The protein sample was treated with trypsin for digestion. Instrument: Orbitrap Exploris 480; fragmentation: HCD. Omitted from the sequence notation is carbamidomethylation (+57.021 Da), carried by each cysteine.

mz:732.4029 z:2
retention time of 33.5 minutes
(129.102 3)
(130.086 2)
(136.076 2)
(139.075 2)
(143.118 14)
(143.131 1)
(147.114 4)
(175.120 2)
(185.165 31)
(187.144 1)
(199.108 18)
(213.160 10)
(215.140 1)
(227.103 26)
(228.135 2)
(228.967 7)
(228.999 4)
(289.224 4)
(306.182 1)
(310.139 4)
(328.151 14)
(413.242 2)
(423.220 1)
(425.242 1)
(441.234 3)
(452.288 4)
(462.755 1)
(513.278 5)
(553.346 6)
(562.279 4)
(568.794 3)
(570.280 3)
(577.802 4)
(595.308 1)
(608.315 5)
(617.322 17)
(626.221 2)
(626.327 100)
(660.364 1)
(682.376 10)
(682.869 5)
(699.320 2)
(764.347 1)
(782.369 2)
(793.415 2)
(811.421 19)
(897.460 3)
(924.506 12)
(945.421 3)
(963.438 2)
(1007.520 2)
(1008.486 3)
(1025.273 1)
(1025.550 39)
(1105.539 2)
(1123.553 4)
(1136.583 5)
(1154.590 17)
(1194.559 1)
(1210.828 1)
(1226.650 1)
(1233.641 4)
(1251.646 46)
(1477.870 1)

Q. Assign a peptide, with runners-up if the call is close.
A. VLPETLEETYK(+14.02)K 90%

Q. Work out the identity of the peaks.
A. y1-H2O = 129.102, y1-NH3 = 130.086, immonium Y = 136.076, y1 = 147.114, a2 = 185.165, internal-TL-CO = 187.144, internal-PE-CO = 199.108, b2 = 213.160, internal-TL = 215.140, internal-PE = 227.103, y2 = 289.224, internal-YK(+14.02) = 306.182, internal-PET-H2O = 310.139, internal-PET = 328.151, internal-LPET = 441.234, y3 = 452.288, y7(2+) = 462.755, y8(2+) = 513.278, y9-H2O(2+) = 568.794, internal-PETLE = 570.280, y9(2+) = 577.802, y10-H2O(2+) = 617.322, y10(2+) = 626.327, y5 = 682.376, y11(2+) = 682.869, internal-PETLEE = 699.320, y6-H2O = 793.415, y6 = 811.421, y7 = 924.506, y8 = 1025.550, y9-H2O = 1136.583, y9 = 1154.590, y10-H2O = 1233.641, y10 = 1251.646

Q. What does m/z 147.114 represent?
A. Peak at m/z 147.114, assigned y1: the last residue (K), charge 1+.